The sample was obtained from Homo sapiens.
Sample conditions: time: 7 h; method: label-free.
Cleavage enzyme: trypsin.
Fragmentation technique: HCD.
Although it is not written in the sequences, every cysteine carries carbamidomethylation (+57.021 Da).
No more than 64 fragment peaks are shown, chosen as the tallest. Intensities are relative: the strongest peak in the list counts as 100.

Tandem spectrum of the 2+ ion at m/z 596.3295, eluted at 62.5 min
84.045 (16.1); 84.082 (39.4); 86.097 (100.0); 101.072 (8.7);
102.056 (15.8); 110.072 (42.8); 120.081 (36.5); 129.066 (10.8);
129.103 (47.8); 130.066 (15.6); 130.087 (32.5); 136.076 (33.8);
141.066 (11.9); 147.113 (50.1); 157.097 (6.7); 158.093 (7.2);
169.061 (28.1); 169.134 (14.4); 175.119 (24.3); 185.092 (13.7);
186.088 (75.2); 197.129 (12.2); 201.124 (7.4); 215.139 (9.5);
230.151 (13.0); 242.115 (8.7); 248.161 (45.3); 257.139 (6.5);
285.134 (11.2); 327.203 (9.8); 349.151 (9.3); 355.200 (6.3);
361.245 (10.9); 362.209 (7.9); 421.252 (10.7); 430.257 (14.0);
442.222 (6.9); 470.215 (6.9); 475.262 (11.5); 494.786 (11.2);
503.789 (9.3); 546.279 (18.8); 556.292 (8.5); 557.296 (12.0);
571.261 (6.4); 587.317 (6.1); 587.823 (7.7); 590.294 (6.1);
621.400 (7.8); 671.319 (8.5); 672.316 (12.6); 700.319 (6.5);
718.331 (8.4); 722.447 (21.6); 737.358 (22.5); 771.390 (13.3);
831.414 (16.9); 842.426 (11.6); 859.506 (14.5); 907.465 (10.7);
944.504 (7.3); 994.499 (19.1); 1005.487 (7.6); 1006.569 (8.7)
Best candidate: GQFHTFLLTK
How sure: 0.99
Chemical formula: C57H86N14O14 | Monoisotopic mass: 1190.6448 Da | Error: -0.3 ppm | Intensity explained: 69% | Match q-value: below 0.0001 | From protein: Leukocyte immunoglobulin-like receptor subfamily A member 2 (LILRA2, Q8N149) | Residues: 348-357 | Organism: Homo sapiens | Observed mass: 1190.644 Da
Interpreted peaks:
84.045  imm(Q-NH3)
84.082  imm(K-NH3)
86.097  imm(L/I)
101.072  imm(Q)
110.072  imm(H)
120.081  imm(F)
129.103  y1-H2O
130.087  y1-NH3
147.113  y1
158.093  a2
169.061  b2-NH3
186.088  b2
197.129  int LT-H2O
215.139  int LT
230.151  y2-H2O
248.161  y2
257.139  int FH-CO
285.134  int FH
361.245  y3
362.209  int TFL
421.252  y7-H2O²⁺
430.257  y7²⁺
442.222  a4
470.215  b4
494.786  y8-H2O²⁺
503.789  y8²⁺
571.261  b5
587.317  precursor-H2O²⁺
587.823  precursor-NH3²⁺
621.400  y5
700.319  b6-H2O
718.331  b6
722.447  y6
831.414  b7
859.506  y7
944.504  b8
1006.569  y8